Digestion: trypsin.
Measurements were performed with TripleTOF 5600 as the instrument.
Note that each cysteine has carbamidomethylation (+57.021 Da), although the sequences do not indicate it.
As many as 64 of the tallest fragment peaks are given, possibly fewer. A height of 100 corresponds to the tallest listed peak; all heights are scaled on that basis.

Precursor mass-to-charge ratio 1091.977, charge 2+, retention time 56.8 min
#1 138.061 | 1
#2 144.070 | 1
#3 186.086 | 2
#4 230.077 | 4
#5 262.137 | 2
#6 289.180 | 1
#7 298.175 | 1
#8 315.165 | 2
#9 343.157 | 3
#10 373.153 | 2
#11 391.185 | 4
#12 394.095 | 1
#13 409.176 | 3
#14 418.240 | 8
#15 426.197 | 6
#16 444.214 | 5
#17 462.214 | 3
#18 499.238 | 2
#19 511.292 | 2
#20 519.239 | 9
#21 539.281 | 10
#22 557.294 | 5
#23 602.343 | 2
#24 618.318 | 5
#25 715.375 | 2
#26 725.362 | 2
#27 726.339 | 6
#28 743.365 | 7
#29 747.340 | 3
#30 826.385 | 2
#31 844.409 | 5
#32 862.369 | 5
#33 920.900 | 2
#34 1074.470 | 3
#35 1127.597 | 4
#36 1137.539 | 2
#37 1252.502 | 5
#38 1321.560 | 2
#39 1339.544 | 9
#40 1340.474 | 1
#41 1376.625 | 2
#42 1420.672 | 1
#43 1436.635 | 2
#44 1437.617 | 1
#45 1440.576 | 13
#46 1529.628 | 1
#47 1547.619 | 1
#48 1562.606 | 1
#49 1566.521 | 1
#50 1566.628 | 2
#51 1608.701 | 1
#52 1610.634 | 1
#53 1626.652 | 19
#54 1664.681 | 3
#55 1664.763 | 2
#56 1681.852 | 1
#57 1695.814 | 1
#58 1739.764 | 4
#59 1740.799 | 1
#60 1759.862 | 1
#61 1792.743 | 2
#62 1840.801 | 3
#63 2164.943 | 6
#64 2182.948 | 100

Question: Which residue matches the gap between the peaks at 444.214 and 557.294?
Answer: Here the gap is 113.080, a match for leucine or isoleucine (L/I) with its residue mass of 113.084.

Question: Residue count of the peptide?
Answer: 19 residues in total.

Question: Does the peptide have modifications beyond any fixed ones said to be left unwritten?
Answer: Yep: oxidation on M10.

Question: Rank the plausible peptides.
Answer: DNLTLWTSDM[+15.9949]QDEVGAEDK (almost certain)

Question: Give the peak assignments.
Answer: 262.137 = y2, 391.185 = y3, 462.214 = y4, 519.239 = y5, 618.318 = y6, 747.340 = y7, 862.369 = y8, 1252.502 = y11, 1339.544 = y12, 1440.576 = y13, 1626.652 = y14, 1739.764 = y15, 1840.801 = y16, 920.900 = y16^2, 230.077 = b2, 343.157 = b3, 444.214 = b4, 557.294 = b5, 743.365 = b6, 844.409 = b7, 1321.560 = b11, 1664.681 = b14, 1792.743 = b16, 426.197 = b4-H2O, 539.281 = b5-H2O, 725.362 = b6-H2O, 726.339 = b6-NH3, 1547.619 = b13-H2O, 315.165 = a3, 715.375 = a6, 2182.948 = precursor

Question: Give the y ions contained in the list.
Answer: y2, y3, y4, y5, y6, y7, y8, y11, y12, y13, y14, y15 and y16.

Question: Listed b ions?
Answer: b2, b3, b4, b5, b6, b7, b11, b14 and b16.

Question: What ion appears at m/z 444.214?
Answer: It is b4 at m/z 444.214: the first 4 residues (DNLT), charge 1+.

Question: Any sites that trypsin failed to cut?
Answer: No.